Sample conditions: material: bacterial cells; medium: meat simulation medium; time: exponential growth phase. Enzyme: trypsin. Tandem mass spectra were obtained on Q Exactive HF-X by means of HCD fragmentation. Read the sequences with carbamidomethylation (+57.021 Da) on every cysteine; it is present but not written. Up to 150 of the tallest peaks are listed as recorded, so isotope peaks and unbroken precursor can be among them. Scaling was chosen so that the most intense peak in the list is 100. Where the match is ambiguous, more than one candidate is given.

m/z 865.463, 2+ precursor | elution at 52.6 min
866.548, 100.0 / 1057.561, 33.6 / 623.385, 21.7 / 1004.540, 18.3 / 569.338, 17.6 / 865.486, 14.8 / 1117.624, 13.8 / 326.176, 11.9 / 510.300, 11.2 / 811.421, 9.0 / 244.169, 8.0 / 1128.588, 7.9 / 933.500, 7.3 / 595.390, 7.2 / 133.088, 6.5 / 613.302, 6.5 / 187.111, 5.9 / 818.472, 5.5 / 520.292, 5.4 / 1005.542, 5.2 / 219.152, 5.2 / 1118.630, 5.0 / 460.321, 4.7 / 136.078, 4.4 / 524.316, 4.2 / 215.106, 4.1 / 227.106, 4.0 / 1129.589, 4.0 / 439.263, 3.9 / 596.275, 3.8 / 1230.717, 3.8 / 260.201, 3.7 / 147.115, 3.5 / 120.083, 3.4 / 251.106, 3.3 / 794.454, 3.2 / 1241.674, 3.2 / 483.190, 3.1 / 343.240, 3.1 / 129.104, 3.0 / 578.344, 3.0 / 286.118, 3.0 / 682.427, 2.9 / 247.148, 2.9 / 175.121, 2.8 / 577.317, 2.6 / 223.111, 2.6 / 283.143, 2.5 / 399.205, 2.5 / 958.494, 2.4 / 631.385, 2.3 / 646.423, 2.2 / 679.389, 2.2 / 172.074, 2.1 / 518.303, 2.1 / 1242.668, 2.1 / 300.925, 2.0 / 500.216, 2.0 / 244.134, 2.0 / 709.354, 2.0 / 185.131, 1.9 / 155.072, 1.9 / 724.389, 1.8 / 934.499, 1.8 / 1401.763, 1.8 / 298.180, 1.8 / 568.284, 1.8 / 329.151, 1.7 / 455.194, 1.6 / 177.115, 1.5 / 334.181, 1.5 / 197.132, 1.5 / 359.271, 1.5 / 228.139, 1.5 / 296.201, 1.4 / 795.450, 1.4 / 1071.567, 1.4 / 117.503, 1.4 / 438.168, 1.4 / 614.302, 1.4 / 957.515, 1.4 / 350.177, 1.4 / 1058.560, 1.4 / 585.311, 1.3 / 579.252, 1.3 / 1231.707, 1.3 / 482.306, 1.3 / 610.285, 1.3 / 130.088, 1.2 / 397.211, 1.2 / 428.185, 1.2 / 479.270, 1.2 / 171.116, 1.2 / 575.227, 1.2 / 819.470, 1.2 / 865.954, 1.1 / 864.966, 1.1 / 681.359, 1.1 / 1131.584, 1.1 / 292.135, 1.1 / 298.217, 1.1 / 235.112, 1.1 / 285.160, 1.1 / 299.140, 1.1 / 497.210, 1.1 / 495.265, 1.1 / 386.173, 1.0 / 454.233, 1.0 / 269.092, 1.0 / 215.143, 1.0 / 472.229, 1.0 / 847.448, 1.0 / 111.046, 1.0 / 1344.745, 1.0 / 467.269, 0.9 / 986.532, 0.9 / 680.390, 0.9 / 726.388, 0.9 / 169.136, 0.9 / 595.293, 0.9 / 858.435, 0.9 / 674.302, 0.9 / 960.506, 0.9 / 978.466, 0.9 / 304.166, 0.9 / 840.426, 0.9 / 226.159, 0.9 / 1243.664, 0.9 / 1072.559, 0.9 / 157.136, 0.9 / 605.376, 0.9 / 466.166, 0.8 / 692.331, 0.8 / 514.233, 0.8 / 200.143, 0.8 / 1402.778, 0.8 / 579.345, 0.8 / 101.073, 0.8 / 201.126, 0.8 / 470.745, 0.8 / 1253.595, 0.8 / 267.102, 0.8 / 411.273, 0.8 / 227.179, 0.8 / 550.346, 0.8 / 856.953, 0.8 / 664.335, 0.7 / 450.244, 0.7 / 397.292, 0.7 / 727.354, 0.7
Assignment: DVNGNLLADGDSVTVIK [99%]
Modified residues: none
Molecular formula: C73H124N20O28
Monoisotopic mass: 1728.8894 Da
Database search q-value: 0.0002
Protein match: Alkylphosphonate uptake protein in phosphonate metabolism (phnA, A0A1D2KFW7)
Taxon: Brochothrix thermosphacta
Precursor neutral mass: 1728.911 Da
Order taken from the database: D1-V2, G10-D11, S12-V13
What each peak is:
ion	m/z
y1-H2O	129.104
y1-NH3	130.088
y1	147.115
a2	187.111
b2	215.106
y2	260.201
internal GNL	285.160
internal NGN	286.118
internal LLA	298.217
b3	329.151
y3	359.271
b4	386.173
internal NGNL	399.205
y4	460.321
b5-NH3	483.190
b5	500.216
a6	585.311
b6-H2O	595.293
b6-NH3	596.275
b6	613.302
b6 isotope	614.302
y6	646.423
b7	726.388
y8	818.472
y8 isotope	819.470
y9	933.500
y9 isotope	934.499
y10-H2O	986.532
y10	1004.540
y10 isotope	1005.542
y11	1117.624
y11 isotope	1118.630
y12	1230.717
y13	1344.745